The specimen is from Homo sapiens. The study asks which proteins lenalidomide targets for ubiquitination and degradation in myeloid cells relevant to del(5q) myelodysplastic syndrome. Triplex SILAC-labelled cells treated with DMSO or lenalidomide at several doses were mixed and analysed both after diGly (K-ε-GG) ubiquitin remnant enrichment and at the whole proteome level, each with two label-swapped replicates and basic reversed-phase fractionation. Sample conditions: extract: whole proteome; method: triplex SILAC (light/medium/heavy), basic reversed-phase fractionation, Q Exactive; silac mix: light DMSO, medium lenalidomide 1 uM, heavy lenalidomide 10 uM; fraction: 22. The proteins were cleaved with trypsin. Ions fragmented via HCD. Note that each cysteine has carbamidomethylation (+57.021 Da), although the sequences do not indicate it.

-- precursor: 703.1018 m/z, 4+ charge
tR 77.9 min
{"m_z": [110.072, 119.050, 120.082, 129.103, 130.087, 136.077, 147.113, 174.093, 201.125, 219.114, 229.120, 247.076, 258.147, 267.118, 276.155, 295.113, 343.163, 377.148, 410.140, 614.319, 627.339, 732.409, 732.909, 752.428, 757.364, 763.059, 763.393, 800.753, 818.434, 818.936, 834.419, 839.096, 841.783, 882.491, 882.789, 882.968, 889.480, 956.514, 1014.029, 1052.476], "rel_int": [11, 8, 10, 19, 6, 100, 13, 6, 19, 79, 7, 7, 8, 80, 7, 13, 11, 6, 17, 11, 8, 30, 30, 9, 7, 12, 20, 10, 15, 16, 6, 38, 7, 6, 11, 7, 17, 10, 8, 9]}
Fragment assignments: y1 +K (147.113), y2 +E (276.155), y6 (752.428), y7 +H (889.480), y11++ (627.339), y13++ +PI (732.409), y15++ +GD (818.434), y20+++ (763.059), y21+++ +I (800.753), y22+++ +D (839.096), b2 +YM (295.113), b3 +D (410.140), y1-H2O (129.103), y1-NH3 (130.087), y2-H2O (258.147), a2 (267.118), int(DI-CO) (201.125), int(DI) (229.120), int(MD) (247.076), int(DIN) (343.163), int(NFD) (377.148), imm. H (110.072), imm. F (120.082), imm. Y (136.077), y13++ 13C (732.909), y20+++ 13C (763.393), y15++ 13C (818.936)
Best match: YMDINFDFKGDPIGGHIHSYLLEK, 0.99
Formula: C130H189N31O37S
Theoretical neutral mass: 2808.3581 Da
Precursor error: +7.1 ppm
Share of listed intensity explained: 76%
Backbone bonds with an ion: 10 of 23
Taxon: Homo sapiens
Residues whose order the peaks leave open: Y1-M2, N5-K9, G10-D11, P12-I13, G14-I17, S19-L22